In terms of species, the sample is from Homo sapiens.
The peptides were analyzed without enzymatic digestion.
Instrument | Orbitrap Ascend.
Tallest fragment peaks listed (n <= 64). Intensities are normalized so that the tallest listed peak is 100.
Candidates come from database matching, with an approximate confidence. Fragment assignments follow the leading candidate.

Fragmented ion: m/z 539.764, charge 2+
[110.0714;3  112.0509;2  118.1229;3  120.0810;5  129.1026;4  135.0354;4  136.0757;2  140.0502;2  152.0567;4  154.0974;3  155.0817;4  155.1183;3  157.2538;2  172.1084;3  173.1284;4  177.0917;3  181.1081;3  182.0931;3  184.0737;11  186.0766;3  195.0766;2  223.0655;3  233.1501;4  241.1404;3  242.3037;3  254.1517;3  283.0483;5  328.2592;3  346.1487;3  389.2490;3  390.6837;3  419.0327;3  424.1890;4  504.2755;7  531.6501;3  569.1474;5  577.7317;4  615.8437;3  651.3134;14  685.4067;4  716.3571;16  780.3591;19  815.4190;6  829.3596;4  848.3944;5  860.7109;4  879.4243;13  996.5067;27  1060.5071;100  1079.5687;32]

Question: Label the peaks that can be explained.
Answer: 233.1501 -> y(2) | 389.2490 -> y(3) | 504.2755 -> y(4) | 651.3134 -> y(5) | 780.3591 -> y(6) | 390.6837 -> y(6)^2 | 879.4243 -> y(7) | 716.3571 -> y(6)-CH4SO | 182.0931 -> b(2)-H2O | 829.3596 -> b(7)-NH3 | 172.1084 -> a(2)

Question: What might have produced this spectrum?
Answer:
#1 QAVEM(ox)DRTL - 0.99

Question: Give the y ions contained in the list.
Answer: y2, y3, y4, y5, y6 and y7.

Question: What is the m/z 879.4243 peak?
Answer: m/z: 879.4243 | Ion: y(7) | Description: the last 7 residues (VEMDRTL), charge 1+

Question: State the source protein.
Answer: START domain-containing protein 10 (STARD10, Q9Y365), residues 57 to 65.